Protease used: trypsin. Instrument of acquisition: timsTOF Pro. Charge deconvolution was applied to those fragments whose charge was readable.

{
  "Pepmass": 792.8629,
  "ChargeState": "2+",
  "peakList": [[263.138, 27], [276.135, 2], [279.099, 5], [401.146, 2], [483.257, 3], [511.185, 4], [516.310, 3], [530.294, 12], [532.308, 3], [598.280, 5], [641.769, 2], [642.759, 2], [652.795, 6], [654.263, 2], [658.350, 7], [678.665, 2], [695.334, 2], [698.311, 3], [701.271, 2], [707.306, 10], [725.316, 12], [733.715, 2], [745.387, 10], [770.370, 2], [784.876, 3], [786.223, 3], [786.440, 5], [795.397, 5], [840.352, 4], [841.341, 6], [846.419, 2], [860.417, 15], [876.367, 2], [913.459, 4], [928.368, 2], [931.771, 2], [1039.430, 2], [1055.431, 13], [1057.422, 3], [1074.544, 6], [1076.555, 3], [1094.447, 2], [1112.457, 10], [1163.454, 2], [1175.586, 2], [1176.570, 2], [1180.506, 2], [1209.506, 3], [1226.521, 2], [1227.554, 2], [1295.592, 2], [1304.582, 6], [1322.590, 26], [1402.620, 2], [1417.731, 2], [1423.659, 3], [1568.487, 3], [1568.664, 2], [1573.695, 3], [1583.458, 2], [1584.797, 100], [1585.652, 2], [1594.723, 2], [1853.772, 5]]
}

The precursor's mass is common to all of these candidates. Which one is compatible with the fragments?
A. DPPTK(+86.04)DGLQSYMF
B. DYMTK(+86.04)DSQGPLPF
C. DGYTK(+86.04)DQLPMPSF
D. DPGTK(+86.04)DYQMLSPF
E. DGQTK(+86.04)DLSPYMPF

(B)

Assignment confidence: 90%
Ion assignments: 263.138 y2; 279.099 b2; 511.185 b4; 530.294 y5; 652.795 b11-H2O++; 658.350 y6; 707.306 b5-H2O; 725.316 b5; 745.387 y7; 840.352 b6; 860.417 y8; 1055.431 b8; 1074.544 y9; 1094.447 b9-H2O; 1112.457 b9; 1175.586 y10; 1209.506 b10; 1304.582 b11-H2O; 1322.590 b11; 1402.620 b12-NH3